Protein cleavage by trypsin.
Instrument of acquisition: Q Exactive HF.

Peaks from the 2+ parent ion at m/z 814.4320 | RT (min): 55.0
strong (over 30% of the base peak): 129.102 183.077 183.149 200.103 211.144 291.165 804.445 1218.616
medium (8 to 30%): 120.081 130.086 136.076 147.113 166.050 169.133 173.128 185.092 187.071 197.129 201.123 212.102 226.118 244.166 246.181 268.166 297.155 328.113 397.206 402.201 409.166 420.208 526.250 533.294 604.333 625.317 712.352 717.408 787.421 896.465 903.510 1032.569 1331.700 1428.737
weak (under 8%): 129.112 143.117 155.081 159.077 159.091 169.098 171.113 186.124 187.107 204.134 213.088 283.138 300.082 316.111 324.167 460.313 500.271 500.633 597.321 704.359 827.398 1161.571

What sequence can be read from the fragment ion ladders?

The 2+ precursor at m/z 814.4320 corresponds to a neutral mass of 1626.849 Da.

y-ion series, C-terminus onward, starting at 19.018 (water plus a proton):
y1 147.113: +128.095 = K
y2 204.134: +57.021 = G
y3 291.165: +87.031 = S
y4 420.208: +129.043 = E
y5 533.294: +113.086 = L/I
y6 604.333: +71.039 = A
y7 717.408: +113.075 = L/I
y8 804.445: +87.037 = S
y9 903.510: +99.065 = V
y 1218.616: +315.106 = perhaps E + W (order unknown)
y 1331.700: +113.084 = L/I
y 1428.737: +97.037 = P
Gap between the last y ion and the whole peptide (MH+): 199.12 = perhaps A + K (order unknown)

b series | from N-terminus | start H+ (1.007):
b2 200.103: +199.096 = perhaps A + Q (order unknown)
b3 297.155: +97.052 = P

Partial sequence: {199.096}PL{315.106}VSLALESGK. L = Leu or Ile.

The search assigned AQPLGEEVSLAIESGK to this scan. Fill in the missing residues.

AQ weighs 199.096, for the gap of 199.096.
GEE weighs 315.107, for the gap of 315.106.
Calculated mass 1626.846 Da; observed 1626.849 Da.

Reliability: confident
Fragment ions: 147.11: y1; 204.13: y2; 291.17: y3; 420.21: y4; 533.29: y5; 604.33: y6; 717.41: y7; 804.45: y8; 903.51: y9; 1218.62: y12; 1331.70: y13; 1428.74: y14; 200.10: b2; 297.16: b3; 129.10: y1-H2O; 130.09: y1-NH3; 186.12: y2-H2O; 187.11: y2-NH3; 402.20: y4-H2O; 787.42: y8-NH3; 183.08: b2-NH3; 268.17: internal PLG; 316.11: internal GEE; 397.21: internal PLGE; 526.25: internal PLGEE; 625.32: internal PLGEEV